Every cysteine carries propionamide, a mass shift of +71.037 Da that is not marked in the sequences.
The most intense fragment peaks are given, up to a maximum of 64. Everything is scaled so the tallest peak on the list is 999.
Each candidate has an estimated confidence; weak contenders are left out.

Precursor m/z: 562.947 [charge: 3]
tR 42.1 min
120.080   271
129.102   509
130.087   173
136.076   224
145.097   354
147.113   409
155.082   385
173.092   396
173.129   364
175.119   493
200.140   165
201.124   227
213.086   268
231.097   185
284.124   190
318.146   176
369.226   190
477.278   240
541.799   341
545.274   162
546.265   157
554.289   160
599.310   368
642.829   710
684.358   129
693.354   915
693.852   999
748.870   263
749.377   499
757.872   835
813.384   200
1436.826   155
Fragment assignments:
175.119 y(1) +R
369.226 y(3) +PP
477.278 y(8)^2+
541.799 y(9)^2+ +E
599.310 y(10)^2+ +D
642.829 y(11)^2+ +S
693.354 y(12)^2+ +T
757.872 y(13)^2+ +E
173.092 b(2) +AT
748.870 y(13)-H2O^2+
155.082 b(2)-H2O
284.124 b(3)-H2O
145.097 a(2)
173.129 SL-CO internal
201.124 SL internal
213.086 TE-H2O internal
231.097 TE internal
693.852 y(12)^2+ 13C
Likeliest peptide: ATETSDEVESLRPPR (99%)
PTMs: none
Formula: C69H115N21O28
Explained intensity: 70%
Bond coverage: 8 of 14
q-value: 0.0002
Protein's organism: Bos taurus
Precursor neutral mass: 1685.819 Da
Residues whose order the peaks leave open: A1-T2, V8-R12

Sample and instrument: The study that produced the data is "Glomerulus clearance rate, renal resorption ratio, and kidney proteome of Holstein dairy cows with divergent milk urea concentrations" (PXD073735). The sample under study is from Bos taurus. Experimental condition: strain: German Holstein; material: kidney cortex and medulla; medium: total mixed ration, 15% crude protein. Digested with trypsin. Spectrometer: Q Exactive HF.